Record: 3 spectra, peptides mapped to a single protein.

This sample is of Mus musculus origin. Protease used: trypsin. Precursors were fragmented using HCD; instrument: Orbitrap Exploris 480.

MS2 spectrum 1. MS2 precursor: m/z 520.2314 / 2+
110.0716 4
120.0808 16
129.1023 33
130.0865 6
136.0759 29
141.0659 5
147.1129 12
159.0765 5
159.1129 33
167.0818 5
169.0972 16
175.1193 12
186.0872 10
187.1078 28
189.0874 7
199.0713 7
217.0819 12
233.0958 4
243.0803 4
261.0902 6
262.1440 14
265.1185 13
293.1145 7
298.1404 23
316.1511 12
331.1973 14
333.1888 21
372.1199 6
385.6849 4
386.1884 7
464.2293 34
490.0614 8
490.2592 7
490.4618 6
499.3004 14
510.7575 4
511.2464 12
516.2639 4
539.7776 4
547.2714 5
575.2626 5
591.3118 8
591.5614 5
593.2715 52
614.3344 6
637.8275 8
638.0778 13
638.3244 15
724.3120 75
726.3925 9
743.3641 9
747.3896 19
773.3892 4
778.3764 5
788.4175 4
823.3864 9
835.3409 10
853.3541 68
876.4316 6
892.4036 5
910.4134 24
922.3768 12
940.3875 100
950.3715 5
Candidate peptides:
1) VSEMEMASR, probability 0.99
Interpreted peaks: y1 = 175.1193, y3 = 333.1888, y4 = 464.2293, y5 = 593.2715, y6 = 724.3120, y7 = 853.3541, y8 = 940.3875, b2 = 187.1078, b3 = 316.1511, y5-H2O = 575.2626, y7-H2O = 835.3409, y8-H2O = 922.3768, b2-H2O = 169.0972, b3-H2O = 298.1404, a2 = 159.1129, internal AS-H2O = 141.0659, internal AS = 159.0765, internal SE-CO = 189.0874, internal SE-H2O = 199.0713, internal SE = 217.0819, internal EM-CO = 233.0958, internal EM-H2O = 243.0803, internal EM = 261.0902
Probably co-isolated: YESLTDPSK/2 at m/z 520.25, with y1 = 147.1129, b2 = 293.1145, y3 = 331.1973, y5 = 547.2714, y7 = 747.3896, y8 = 876.4316

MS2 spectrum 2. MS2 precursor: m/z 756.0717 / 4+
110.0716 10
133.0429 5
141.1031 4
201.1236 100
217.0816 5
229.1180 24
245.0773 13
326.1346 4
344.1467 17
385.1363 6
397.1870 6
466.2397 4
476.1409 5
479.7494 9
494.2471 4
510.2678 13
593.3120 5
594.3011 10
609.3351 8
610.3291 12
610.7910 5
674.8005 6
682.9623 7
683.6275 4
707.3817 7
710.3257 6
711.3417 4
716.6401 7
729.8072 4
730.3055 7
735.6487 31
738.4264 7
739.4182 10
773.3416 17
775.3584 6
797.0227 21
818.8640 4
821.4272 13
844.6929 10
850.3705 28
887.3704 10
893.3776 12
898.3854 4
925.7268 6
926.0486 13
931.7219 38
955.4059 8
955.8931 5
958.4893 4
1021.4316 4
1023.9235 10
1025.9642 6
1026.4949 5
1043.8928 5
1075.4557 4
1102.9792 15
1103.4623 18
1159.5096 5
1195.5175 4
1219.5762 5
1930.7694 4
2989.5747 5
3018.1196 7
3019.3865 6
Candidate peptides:
1) DLDEC(+57.02)ALGTHNC(+57.02)SEAETC(+57.02)HNIQGSFR, probability 0.99
Interpreted peaks: y4 = 466.2397, y5 = 594.3011, y6 = 707.3817, y7 = 821.4272, y8 = 958.4893, y8 2+ = 479.7494, y10 = 1219.5762, y11 2+ = 674.8005, y12 2+ = 710.3257, y15 2+ = 898.3854, y16 2+ = 955.4059, y17 2+ = 1023.9235, y17 3+ = 682.9623, y18 3+ = 716.6401, y19 2+ = 1102.9792, y19 3+ = 735.6487, y20 2+ = 1159.5096, y20 3+ = 773.3416, y21 3+ = 797.0227, y22 3+ = 850.3705, y23 3+ = 893.3776, y24 3+ = 931.7219, b2 = 229.1180, b3 = 344.1467, b3-H2O = 326.1346, a2 = 201.1236, internal SE = 217.0816, internal DE = 245.0773, Imm-H = 110.0716, Imm-C(cam) = 133.0429

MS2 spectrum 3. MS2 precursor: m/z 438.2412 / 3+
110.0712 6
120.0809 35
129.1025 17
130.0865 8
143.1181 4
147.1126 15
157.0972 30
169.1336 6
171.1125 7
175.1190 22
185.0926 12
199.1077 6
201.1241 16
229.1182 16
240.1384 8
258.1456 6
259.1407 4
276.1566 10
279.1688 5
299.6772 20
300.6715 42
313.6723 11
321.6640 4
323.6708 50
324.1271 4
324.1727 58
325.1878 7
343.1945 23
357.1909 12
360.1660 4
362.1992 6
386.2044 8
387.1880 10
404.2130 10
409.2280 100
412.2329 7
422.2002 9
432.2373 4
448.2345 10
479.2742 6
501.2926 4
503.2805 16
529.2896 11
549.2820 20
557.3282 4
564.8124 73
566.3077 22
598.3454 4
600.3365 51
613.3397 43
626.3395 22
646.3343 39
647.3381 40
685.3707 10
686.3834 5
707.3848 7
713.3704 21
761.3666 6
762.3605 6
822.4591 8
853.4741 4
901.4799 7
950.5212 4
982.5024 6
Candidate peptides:
1) SPARPGFPVQEK, probability 0.99
Interpreted peaks: y1 = 147.1126, y2 = 276.1566, y3 = 404.2130, y4 = 503.2805, y5 = 600.3365, y5 2+ = 300.6715, y8 = 901.4799, y9 2+ = 529.2896, y10 2+ = 564.8124, y11 2+ = 613.3397, y11 3+ = 409.2280, b2 = 185.0926, b4 = 412.2329, b6 = 566.3077, b7 = 713.3704, b7 2+ = 357.1909, y1-H2O = 129.1025, y1-NH3 = 130.0865, y2-H2O = 258.1456, y3-H2O = 386.2044, y3-NH3 = 387.1880, b6-NH3 = 549.2820, a2 = 157.0972, prec-H2O 3+ = 432.2373, internal PVQ = 325.1878, internal PARPG = 479.2742, internal PARPGF = 626.3395, Imm-F = 120.0809

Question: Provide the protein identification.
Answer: Fibulin-2 (Fbln2, P37889).

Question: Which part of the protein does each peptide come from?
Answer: SPARPGFPVQEK (303-314), VSEMEMASR (567-575), DLDECALGTHNCSEAETCHNIQGSFR (1062-1087).

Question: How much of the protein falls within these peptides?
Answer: Residues covered: 47; residues in the protein: 1221; coverage: 4%.